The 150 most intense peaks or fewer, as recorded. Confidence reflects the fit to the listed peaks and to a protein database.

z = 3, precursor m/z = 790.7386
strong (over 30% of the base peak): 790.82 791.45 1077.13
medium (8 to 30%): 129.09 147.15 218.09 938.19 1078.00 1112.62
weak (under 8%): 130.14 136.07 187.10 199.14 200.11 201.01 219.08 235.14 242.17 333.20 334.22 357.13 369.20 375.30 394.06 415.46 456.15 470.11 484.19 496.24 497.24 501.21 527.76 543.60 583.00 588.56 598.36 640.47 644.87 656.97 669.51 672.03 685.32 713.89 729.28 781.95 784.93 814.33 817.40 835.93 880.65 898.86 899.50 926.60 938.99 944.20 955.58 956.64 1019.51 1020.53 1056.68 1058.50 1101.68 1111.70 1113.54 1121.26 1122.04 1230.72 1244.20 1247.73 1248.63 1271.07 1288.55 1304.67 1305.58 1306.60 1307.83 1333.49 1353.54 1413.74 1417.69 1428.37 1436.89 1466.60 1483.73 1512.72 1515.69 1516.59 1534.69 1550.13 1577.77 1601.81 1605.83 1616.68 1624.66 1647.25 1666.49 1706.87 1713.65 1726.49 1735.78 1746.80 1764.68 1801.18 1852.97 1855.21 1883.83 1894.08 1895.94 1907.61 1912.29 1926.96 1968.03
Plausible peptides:
  IQDLTERSDVLRGYLDYDAK - 0.99
Molecular formula: C103H164N28O36
Error: +3.2 ppm
Bonds covered: 11 of 19
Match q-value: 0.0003
Stretches of unproven order: I1-Q2, T5-E6, R7-D9, V10-R12, G13-L15
Explained peaks:
y1+ 147.15
y2+ 218.09
y3+ 333.20
y4+ 496.24
y11++ 656.97
y14++ 835.93
b2+ 242.17
b3+ 357.13
b4+ 470.11
b9+ 1058.50
b12++ 713.89
b15++ 880.65
b16++ 938.19
b17++ 1019.51
b18++ 1077.13
b19++ 1112.62
y1-H2O+ 129.09
y2-H2O+ 200.11
precursor-H2O+++ 784.93
imm Y 136.07
y4+ isotope 497.24

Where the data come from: Digestion of the proteins employed trypsin. Mass spectrometer Orbitrap Fusion, fragmentation HCD. MS2 resolution: low (0.5 m/z tolerance).